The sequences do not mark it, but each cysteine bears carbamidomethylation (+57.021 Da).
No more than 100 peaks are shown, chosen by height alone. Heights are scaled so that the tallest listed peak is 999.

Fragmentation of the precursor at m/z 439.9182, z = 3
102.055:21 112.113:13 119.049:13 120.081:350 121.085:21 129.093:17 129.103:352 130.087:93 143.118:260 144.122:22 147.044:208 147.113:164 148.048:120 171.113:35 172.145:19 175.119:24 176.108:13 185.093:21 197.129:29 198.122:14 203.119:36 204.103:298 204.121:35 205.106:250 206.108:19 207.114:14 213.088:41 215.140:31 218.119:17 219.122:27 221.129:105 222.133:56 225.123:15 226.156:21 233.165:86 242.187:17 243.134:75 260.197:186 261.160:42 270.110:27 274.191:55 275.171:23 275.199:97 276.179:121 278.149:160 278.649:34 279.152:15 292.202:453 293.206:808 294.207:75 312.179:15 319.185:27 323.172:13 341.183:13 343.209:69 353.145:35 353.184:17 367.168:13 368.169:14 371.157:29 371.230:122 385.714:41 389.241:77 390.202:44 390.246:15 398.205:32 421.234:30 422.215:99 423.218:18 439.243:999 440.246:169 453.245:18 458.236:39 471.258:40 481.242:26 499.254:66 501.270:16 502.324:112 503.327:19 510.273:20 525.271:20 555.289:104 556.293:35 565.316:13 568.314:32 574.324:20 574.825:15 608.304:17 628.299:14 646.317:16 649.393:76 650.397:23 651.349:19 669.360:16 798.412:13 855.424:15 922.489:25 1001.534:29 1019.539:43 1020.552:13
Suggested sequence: AVKPDGTFIELK
Posterior probability: 0.99
Other contenders: none
Chemical formula: C61H100N14O18 | Calculated mass: 1316.7340 Da | Precursor mass error: -0.9 ppm | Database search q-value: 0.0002 | Neutral mass: 1316.733 Da | Order not shown by the fragments: A1-V2, D5-G6
Explained peaks: {"129.103": "y1-H2O", "120.081": "imm(F)", "143.118": "a2", "260.197": "y2", "147.113": "y1", "371.230": "y3-H2O", "502.324": "y4", "130.087": "y1-NH3", "389.241": "y3", "649.393": "y5", "390.202": "FIE internal", "1019.539": "y9", "171.113": "b2", "398.205": "KPDG internal", "568.314": "b6", "1001.534": "y9-H2O", "371.157": "PDGT internal", "270.110": "PDG internal", "922.489": "y8", "650.397": "y5 13C", "144.122": "a2 13C", "121.085": "imm(F) 13C", "102.055": "imm(E)", "510.273": "y9²⁺", "574.324": "y10²⁺", "651.349": "b7-H2O", "503.327": "y4 13C", "242.187": "y2-H2O", "669.360": "b7", "501.270": "y9-H2O²⁺", "574.825": "y10²⁺ 13C", "390.246": "y3 13C", "1020.552": "y9 13C", "565.316": "y10-H2O²⁺", "798.412": "b8-H2O", "341.183": "KPD internal"}

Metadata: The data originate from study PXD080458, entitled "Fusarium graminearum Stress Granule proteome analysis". The specimen is from Fusarium graminearum. Sample conditions: extract: stress granule-enriched fraction. The digest was prepared with trypsin. Spectrometer: Q Exactive.